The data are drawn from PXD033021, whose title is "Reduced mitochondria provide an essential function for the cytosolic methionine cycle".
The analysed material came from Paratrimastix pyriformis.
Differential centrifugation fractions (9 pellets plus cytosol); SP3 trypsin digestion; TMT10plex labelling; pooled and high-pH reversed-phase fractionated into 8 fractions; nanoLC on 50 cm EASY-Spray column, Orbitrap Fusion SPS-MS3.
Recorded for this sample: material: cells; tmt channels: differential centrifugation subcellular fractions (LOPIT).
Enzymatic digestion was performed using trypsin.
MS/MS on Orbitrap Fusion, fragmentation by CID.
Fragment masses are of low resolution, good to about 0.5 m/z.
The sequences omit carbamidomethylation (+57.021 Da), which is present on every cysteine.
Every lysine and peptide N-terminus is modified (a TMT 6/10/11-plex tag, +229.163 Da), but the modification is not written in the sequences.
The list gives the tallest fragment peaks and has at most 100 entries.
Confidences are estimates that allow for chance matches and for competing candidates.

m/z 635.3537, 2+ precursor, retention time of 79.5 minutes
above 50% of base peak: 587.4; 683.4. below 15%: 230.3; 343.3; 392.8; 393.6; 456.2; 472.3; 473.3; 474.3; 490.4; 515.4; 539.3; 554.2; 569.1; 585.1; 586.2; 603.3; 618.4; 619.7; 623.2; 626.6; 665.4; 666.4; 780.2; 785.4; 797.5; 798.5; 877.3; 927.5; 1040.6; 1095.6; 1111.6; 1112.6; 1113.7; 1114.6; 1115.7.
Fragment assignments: 683.4 [y6]; 927.5 [y8 +ED]; 343.3 [b1 +L]; 472.3 [b2 +E]; 587.4 [b3 +D]; 797.5 [b5 +PL]; 1095.6 [b8 +PSN]; 456.2 [y4-NH3]; 626.6 [p-H2O++]
Best hit: LEDPLPSNR - high, 99%
Precursor error: +0.1 ppm
Intensity explained: 81%
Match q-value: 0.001
Source protein: Armadillo-type fold (PAPYR_6159, A0ABQ8UIE4)
Precursor neutral mass: 1268.693 Da
Order not shown by the fragments: P4-L5, P6-N8